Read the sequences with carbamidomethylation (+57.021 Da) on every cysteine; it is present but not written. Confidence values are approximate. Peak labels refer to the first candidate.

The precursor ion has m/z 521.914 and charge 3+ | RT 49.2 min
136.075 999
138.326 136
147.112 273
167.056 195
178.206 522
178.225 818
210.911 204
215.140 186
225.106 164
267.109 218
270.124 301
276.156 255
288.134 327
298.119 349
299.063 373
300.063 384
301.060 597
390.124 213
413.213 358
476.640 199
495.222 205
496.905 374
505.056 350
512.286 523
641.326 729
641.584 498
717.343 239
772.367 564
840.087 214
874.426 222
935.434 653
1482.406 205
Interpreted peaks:
136.075: immonium Y
147.112: y1
267.109: int(HE)
276.156: y2
288.134: a2
298.119: b2-H2O
413.213: y3
495.222: int(EVHE)
512.286: y4
641.326: y5
772.367: y6
935.434: y7
Proposed peptide: EWAK[GG]YMEVHEK
Conf.: 99%
Close rivals: nothing close
Formula: C70H102N18O21S
Calculated mass: 1562.7188 Da
Explained intensity: 46%
Protein match: Tyrosine-protein phosphatase non-receptor type 23 (PTPN23, Q9H3S7)
Residues: 497-507
Protein's organism: Homo sapiens

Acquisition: Taxonomy: Homo sapiens. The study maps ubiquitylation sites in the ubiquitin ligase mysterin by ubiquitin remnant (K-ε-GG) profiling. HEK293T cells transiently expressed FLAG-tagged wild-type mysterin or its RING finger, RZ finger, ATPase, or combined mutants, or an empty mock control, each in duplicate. Experimental condition: strain: HEK293T; material: cells; genotype: mysterin RING finger and RZ finger mutant (H4014N/H4509A) overexpression; extract: K-ε-GG ubiquitin remnant peptide enrichment. The proteins were cleaved with trypsin. The peptide ions were fragmented by HCD; the mass spectrometer was Orbitrap Fusion Lumos.